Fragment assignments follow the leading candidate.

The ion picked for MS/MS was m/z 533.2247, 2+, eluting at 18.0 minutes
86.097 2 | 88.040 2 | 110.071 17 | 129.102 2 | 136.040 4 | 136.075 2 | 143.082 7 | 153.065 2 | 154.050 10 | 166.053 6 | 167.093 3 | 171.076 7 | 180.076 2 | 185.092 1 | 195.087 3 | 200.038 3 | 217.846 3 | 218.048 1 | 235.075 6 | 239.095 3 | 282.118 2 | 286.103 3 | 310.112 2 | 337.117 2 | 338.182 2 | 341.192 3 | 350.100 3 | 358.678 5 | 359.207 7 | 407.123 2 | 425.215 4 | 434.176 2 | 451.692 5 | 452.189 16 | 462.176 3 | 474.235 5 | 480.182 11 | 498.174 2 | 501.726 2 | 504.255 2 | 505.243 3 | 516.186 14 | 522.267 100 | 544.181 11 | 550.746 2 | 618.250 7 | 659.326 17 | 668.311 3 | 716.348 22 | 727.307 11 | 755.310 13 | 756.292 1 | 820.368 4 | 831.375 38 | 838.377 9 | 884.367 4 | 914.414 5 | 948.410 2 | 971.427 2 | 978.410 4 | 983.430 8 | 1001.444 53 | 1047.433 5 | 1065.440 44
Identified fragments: y2 +RY 338.182, y3 +S 425.215, y4 +P 522.267, y5 +H 659.326, y6 +G 716.348, y6 2+ 358.678, y7 +D 831.375, y8 +M(+15.99) 978.410, b2 +SM(+15.99) 235.075, b3 +D 350.100, b4 +G 407.123, b5 +H 544.181, b8 +PSR 884.367, y4-H2O 504.255, y4-NH3 505.243, y8-CH4SO 914.414, b2-CH4SO 171.076, b3-CH4SO 286.103, b5-CH4SO 480.182, b8-CH4SO 820.368, b8-NH3 2+ 434.176, a5 516.186, precursor 1065.440, int(GH-CO) 167.093, int(PS) 185.092, int(GH) 195.087, int(DGH) 310.112, int(PSR) 341.192, immonium D 88.040, immonium H 110.071, immonium Y 136.075
ID: SM(+15.99)DGHPSRY [0.99]
Mods: oxidation on M2 | Calculated mass: 1064.4345 Da | Mass error: +0.3 ppm | Backbone bonds with an ion: 8 of 8 | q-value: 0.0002 | Order not fixed by the main ion series: none

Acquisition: This one is from Homo sapiens. Peptides analyzed as is, no protease digest. Measured on orbitrap.